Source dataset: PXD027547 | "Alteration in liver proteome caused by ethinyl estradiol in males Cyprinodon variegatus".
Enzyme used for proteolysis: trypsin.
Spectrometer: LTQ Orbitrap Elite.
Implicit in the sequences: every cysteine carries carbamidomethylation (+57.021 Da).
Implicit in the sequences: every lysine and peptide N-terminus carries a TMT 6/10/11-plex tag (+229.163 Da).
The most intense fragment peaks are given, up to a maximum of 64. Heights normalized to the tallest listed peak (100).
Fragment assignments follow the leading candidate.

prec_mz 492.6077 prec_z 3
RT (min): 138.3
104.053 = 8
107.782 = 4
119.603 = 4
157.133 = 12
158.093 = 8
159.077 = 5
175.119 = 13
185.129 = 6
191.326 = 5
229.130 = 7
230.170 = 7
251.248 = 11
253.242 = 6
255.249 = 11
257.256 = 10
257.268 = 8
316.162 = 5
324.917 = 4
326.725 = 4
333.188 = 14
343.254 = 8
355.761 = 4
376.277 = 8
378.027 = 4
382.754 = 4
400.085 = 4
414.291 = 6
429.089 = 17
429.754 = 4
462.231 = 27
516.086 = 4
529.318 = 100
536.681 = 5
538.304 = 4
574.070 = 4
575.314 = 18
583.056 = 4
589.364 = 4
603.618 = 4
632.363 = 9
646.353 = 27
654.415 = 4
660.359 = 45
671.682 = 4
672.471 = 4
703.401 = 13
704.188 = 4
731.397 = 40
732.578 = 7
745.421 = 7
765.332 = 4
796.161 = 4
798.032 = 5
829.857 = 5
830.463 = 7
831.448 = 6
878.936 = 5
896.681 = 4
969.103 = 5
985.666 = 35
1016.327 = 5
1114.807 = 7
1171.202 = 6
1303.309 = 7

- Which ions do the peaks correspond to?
  175.119 (y1) | 333.188 (y3) | 462.231 (y4) | 575.314 (y5) | 646.353 (y6) | 745.421 (y7) | 343.254 (b1) | 414.291 (b2) | 529.318 (b3) | 660.359 (b4) | 731.397 (b5) | 830.463 (b6) | 158.093 (y1-NH3) | 229.130 (y2-NH3) | 316.162 (y3-NH3) | 632.363 (a4) | 703.401 (a5) | 157.133 (int AI-CO) | 159.077 (int SA) | 185.129 (int AI) | 104.053 (immonium M) | 230.170 (cleaved tag)

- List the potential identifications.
  LADMAVAIESAR, 99%

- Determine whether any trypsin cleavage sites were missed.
  No missed cleavages.

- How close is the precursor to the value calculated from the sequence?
  The calculated m/z equals 492.6078; accordingly, the error equals -0.3 ppm.

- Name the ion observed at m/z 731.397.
  The ion b5 gives the peak at m/z 731.397; it corresponds to the first 5 residues (LADMA), charge 1+.

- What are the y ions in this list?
  y1, y3, y4, y5, y6 and y7.